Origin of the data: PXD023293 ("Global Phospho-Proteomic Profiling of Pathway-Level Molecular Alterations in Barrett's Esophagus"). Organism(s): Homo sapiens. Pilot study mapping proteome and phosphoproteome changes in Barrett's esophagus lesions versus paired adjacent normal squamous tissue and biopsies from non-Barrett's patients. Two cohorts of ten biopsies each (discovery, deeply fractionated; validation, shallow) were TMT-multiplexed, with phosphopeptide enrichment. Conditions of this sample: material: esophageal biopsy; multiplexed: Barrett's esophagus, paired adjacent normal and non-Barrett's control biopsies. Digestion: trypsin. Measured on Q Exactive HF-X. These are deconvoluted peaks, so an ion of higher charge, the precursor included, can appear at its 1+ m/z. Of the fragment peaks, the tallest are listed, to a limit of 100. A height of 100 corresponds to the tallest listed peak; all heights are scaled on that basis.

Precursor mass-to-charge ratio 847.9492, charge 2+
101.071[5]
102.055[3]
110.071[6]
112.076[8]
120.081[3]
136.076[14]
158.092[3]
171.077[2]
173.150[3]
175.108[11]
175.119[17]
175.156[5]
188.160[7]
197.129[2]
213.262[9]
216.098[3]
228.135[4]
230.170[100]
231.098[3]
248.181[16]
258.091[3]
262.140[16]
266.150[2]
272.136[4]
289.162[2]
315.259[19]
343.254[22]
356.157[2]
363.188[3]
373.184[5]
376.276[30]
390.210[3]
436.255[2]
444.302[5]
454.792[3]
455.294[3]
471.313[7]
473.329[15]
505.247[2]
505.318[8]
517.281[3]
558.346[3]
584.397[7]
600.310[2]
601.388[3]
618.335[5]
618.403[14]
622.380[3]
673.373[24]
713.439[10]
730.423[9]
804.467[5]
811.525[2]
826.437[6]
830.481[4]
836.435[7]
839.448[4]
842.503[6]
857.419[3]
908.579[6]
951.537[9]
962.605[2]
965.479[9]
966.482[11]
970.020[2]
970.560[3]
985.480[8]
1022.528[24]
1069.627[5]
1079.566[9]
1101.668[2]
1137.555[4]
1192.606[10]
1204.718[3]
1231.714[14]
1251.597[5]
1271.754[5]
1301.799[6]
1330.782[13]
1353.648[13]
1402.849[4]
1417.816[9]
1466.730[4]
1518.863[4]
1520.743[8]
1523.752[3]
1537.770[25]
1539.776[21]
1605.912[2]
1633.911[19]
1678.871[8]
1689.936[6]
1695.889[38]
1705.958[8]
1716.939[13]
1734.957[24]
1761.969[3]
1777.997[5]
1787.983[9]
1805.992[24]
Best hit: [TMT6plex]-LTNDYELNITNR, probability 99%
Intensity explained: 34% | Cleavages seen: 10 of 11 | Taxon: Homo sapiens | Order not shown by the fragments: L7-N8
Fragment ions: 102.055 immonium E | 136.076 immonium Y | 158.092 y1-NH3 | 175.119 y1 | 230.170 cleaved tag | 272.136 y2-NH3 | 289.162 y2 | 315.259 a1 | 343.254 b1 | 373.184 y3-NH3 | 390.210 y3 | 444.302 b2 | 558.346 b3 | 600.310 y5-NH3 | 673.373 b4 | 730.423 y6 | 836.435 b5 | 965.479 b6 | 966.482 b6 isotope | 1022.528 y8 | 1137.555 y9 | 1192.606 b8 | 1251.597 y10